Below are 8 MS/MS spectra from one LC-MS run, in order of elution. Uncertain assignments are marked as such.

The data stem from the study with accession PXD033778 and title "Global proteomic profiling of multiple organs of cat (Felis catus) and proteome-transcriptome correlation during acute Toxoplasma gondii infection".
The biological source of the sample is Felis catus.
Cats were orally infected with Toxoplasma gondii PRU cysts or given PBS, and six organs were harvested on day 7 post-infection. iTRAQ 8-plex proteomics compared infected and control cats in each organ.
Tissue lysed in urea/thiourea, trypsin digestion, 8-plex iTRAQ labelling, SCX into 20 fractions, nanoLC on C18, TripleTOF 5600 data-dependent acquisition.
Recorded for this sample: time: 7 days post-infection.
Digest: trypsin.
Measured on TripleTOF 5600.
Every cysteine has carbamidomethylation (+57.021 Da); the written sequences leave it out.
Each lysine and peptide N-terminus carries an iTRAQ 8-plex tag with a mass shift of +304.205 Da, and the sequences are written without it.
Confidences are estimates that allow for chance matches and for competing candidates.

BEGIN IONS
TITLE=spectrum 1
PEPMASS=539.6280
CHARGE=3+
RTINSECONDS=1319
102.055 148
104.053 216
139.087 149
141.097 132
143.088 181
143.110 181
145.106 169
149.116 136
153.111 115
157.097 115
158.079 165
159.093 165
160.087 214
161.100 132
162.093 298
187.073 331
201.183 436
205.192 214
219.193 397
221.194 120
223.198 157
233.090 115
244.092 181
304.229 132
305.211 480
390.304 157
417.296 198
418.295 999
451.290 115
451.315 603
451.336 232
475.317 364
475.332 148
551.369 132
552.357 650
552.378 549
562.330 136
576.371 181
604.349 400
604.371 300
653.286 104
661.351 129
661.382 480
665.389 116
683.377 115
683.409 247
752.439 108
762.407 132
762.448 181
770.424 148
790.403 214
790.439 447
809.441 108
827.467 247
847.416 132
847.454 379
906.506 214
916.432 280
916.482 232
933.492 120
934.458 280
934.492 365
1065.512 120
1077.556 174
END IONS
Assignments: 102.055 imm(E), 104.053 imm(M), 187.073 int GE, 244.092 int GEG, 305.211 cleaved tag, 390.304 a1, 418.295 b1, 451.315 y1, 475.317 b2, 552.357 y2, 576.371 a3, 604.371 b3, 661.382 b4, 665.389 y3-18, 683.409 y3, 752.439 y4-18, 770.424 y4, 790.439 b5, 809.441 y5-18, 827.467 y5, 847.454 b6, 916.482 b7-18, 934.492 b7, 1065.512 b8
Potential peptides:
* LGEGEGSMTK - 0.99
Monoisotopic mass: 1615.8701 Da
Precursor error: -4.9 ppm
Share of listed intensity explained: 50%
Order taken from the database: none

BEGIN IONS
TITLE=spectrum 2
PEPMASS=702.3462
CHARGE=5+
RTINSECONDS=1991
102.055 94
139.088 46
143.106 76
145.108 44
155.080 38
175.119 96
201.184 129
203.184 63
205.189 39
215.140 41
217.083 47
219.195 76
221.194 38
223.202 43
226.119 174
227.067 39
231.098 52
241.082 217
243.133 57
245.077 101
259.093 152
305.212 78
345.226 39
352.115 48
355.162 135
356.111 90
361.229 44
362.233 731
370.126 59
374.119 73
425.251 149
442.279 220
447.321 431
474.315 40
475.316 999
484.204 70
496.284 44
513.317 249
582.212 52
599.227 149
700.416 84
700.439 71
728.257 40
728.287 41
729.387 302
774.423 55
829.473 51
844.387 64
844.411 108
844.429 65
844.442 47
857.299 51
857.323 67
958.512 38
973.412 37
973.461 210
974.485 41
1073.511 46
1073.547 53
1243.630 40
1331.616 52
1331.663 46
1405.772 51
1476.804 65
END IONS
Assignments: 102.055 imm(E), 155.080 int PG, 175.119 y1, 215.140 int EL-28, 217.083 int SE, 226.119 int PQ, 227.067 int ED-18, 231.098 int EE-28, 241.082 int EE-18, 243.133 int EL, 245.077 int ED, 259.093 int EE, 305.212 cleaved tag, 345.226 y3, 355.162 int PQE, 356.111 int EED-18, 362.233 b1, 374.119 int EED, 425.251 y4-17, 442.279 y4, 447.321 a2, 475.316 b2, 484.204 int PQEE, 496.284 y5-17, 513.317 y5, 700.439 b4, 729.387 y7, 774.423 y12^2+, 829.473 b5, 844.411 y8, 958.512 b6, 973.461 y9, 1073.547 b7, 1331.616 b9, 1405.772 y10, 1476.804 y11
Potential peptides:
* GLPQEEDEELEEEEAAKEDSEAPGIR - 0.99
Monoisotopic mass: 3506.6998 Da
Precursor error: -1.5 ppm
Share of listed intensity explained: 77%
Source protein: PWWP domain-containing protein (HDGF, A0ABI7X5Q9)
Order taken from the database: P3-Q4, L10-E14, S20-E21, G24-I25

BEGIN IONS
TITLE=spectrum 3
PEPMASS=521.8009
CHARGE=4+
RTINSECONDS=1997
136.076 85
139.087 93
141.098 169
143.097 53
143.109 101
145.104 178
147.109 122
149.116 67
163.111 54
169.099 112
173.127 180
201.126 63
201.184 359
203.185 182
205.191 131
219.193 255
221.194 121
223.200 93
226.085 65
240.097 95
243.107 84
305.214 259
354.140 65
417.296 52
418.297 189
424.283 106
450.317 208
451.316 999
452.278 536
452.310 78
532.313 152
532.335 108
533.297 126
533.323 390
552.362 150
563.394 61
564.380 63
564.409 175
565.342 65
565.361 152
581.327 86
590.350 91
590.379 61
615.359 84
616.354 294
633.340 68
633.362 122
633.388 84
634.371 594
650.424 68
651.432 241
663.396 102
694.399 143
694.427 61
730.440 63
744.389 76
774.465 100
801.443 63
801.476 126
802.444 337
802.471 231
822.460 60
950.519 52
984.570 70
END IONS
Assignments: 424.283 a1, 451.316 y1, 452.278 b1, 552.362 y2, 565.361 b2, 663.396 y3-17, 694.399 b3, 822.460 b4, 950.519 b5
Potential peptides:
* FLEQQNQVLQTK - 0.99
Monoisotopic mass: 2083.1887 Da
Precursor error: -6.8 ppm
Share of listed intensity explained: 23%
Order taken from the database: N6-Q10

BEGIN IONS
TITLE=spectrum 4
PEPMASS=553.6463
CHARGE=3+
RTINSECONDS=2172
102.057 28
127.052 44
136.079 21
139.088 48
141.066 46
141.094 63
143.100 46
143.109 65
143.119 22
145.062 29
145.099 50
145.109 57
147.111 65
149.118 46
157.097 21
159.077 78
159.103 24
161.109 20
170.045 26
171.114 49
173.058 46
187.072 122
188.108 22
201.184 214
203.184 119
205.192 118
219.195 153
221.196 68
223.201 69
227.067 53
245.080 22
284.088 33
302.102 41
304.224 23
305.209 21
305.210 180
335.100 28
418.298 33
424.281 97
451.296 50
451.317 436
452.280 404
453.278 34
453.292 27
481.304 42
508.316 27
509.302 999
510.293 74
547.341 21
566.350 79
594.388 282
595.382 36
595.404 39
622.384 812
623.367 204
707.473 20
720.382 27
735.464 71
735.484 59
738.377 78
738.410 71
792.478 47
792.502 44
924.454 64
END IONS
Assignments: 143.119 int GL-28, 159.077 int GE-28, 171.114 int GL, 187.072 int GE, 305.210 cleaved tag, 424.281 a1, 451.317 y1, 452.280 b1, 481.304 a2, 509.302 b2, 566.350 y2, 594.388 a3, 622.384 b3, 623.367 y3, 707.473 a4, 720.382 y4-18, 735.464 b4, 924.454 y6
Potential peptides:
* FGLLGEDGDK - 0.99
Monoisotopic mass: 1657.9137 Da
Precursor error: +2.1 ppm
Share of listed intensity explained: 63%
Source protein: C4a anaphylatoxin (A0ABI7YU38)
Order taken from the database: G5-D7

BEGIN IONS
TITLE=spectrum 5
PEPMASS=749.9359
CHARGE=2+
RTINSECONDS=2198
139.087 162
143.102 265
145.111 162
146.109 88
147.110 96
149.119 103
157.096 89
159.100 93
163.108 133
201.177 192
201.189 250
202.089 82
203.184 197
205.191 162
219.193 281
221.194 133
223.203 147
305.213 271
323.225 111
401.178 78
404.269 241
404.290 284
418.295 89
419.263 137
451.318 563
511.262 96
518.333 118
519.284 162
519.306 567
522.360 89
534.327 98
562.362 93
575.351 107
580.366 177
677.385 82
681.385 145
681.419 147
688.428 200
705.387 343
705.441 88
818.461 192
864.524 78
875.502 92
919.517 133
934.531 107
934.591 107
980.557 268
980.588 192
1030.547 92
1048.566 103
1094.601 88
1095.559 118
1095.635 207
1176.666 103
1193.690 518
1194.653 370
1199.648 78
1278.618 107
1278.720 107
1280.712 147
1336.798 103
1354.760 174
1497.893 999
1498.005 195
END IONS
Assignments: 305.213 cleaved tag, 451.318 y1, 519.306 b2, 580.366 y2, 677.385 a3, 681.419 y3, 705.387 b3, 818.461 b4, 919.517 b5, 980.557 y5, 1030.547 b6-18, 1048.566 b6
Potential peptides:
* VDWLTEK - 0.95
Monoisotopic mass: 1497.8653 Da
Precursor error: -5.3 ppm
Share of listed intensity explained: 25%
Order taken from the database: V1-D2

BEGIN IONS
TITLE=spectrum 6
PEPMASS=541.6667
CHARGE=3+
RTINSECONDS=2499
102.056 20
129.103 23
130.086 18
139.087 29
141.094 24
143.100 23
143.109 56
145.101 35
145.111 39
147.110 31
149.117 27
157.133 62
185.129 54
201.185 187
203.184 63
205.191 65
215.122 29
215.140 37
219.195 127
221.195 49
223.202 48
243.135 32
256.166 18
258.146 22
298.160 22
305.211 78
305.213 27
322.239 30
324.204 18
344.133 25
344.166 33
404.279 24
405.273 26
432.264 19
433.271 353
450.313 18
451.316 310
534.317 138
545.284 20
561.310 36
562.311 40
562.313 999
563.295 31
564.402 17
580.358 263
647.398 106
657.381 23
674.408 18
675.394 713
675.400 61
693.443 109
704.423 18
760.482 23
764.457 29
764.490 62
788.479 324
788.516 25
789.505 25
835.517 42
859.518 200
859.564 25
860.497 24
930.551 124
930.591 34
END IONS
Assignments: 102.056 imm(E), 157.133 int LA-28, 185.129 int LA, 215.140 int EI-28, 243.135 int EI, 256.166 int LAA, 305.211 cleaved tag, 405.273 a1, 433.271 b1, 451.316 y1, 534.317 a2, 545.284 b2-17, 562.313 b2, 580.358 y2, 647.398 a3, 657.381 b3-18, 675.400 b3, 693.443 y3, 760.482 a4, 764.490 y4, 788.479 b4, 835.517 y5, 859.518 b5, 930.551 b6, 930.591 y6-18
Potential peptides:
* QEILAALEK - 0.99
Monoisotopic mass: 1621.9864 Da
Precursor error: -5.0 ppm
Share of listed intensity explained: 62%
Source protein: Prosaposin (PSAP, A0ABI7YHN0)
Order taken from the database: none

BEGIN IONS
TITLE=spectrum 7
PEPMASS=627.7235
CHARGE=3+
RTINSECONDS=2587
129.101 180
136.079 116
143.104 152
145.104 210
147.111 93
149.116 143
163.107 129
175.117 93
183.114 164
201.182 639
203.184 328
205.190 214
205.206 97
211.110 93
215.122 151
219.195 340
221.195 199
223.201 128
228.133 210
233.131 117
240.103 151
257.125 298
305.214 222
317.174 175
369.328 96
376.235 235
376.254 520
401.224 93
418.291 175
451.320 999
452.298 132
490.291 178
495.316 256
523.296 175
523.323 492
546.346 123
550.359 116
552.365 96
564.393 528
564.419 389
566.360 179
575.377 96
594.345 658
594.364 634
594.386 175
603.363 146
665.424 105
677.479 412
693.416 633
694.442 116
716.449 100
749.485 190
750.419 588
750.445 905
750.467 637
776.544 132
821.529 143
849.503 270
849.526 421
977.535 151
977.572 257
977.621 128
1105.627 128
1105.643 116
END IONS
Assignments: 228.133 int AVG, 305.214 cleaved tag, 376.254 b1, 451.320 y1, 495.316 a2, 523.323 b2, 564.393 y2, 566.360 a3, 594.364 b3, 665.424 a4, 677.479 y3, 693.416 b4, 750.445 b5, 776.544 y4, 849.503 b6, 977.572 b7, 1105.627 b8
Potential peptides:
* AFAVGVQQVLLK - 0.99
Monoisotopic mass: 1880.1709 Da
Precursor error: -11.8 ppm
Share of listed intensity explained: 42%
Source protein: Importin N-terminal domain-containing protein (IPO7, A0ABI7Y290)
Order taken from the database: none

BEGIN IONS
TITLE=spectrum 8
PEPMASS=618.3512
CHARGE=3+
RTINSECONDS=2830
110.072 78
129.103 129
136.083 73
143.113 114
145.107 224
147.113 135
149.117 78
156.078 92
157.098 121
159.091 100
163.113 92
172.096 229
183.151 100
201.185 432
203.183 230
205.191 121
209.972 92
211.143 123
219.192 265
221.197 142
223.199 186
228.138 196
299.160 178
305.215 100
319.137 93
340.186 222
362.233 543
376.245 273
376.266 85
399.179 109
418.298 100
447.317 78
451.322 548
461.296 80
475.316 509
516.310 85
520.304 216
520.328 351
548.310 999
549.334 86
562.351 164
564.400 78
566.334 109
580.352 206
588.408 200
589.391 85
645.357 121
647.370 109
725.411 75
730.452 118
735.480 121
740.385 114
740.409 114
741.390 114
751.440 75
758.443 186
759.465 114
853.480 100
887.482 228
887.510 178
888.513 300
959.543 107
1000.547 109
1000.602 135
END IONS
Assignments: 159.091 imm(W), 340.186 int PLE, 362.233 b1, 451.322 y1, 520.328 a2, 548.310 b2, 562.351 y2-18, 580.352 y2, 645.357 b3, 730.452 a4, 740.385 y3, 758.443 b4, 853.480 y4, 887.482 b5
Potential peptides:
* GWPLELLCEK - 0.75
* GWPLELICEK - 0.25
I/L variants: identical fragment masses.